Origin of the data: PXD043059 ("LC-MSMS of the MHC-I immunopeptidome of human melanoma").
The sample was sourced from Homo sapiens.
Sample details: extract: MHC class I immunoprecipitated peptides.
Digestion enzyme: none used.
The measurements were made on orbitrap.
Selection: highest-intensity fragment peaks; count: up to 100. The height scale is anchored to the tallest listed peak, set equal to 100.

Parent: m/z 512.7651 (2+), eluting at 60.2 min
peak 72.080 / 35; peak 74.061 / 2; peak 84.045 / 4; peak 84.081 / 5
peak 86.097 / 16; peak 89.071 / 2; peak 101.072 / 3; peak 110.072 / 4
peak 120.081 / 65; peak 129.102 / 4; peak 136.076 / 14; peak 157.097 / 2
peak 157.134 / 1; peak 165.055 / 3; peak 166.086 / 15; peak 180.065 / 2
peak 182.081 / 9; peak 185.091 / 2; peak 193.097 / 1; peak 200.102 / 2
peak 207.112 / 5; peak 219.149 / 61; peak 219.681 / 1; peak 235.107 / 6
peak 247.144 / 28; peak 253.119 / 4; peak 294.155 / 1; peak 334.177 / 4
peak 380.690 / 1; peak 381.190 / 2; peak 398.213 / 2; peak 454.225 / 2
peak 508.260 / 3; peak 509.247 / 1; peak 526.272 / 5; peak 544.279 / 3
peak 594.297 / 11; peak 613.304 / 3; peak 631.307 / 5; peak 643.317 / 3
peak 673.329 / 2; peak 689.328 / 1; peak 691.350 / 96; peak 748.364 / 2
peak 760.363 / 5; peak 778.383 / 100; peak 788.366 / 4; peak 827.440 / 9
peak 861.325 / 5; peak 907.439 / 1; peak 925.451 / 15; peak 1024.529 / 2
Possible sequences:
  VFSPGRGASF [almost certain]
PTMs: none
Theoretical neutral mass: 1023.5138 Da
Precursor error: +1.8 ppm
Explained intensity: 78%
Bonds covered: 6 of 9
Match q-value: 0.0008
Protein: Inositol-trisphosphate 3-kinase B (ITPKB, P27987)
Position in protein: 47-56
Peak labels: 72.080 = V immonium, 120.081 = F immonium, 157.097 = internal SP-CO, 166.086 = y(1)+, 185.091 = internal SP, 219.149 = a(2)+, 235.107 = y(2)-H2O+, 247.144 = b(2)+, 253.119 = y(2)+, 334.177 = b(3)+, 380.690 = y(8)-H2O++, 398.213 = internal SPGR, 454.225 = y(9)-H2O++, 526.272 = internal PGRGAS, 594.297 = y(6)+, 691.350 = y(7)+, 778.383 = y(8)+, 907.439 = y(9)-H2O+, 925.451 = y(9)+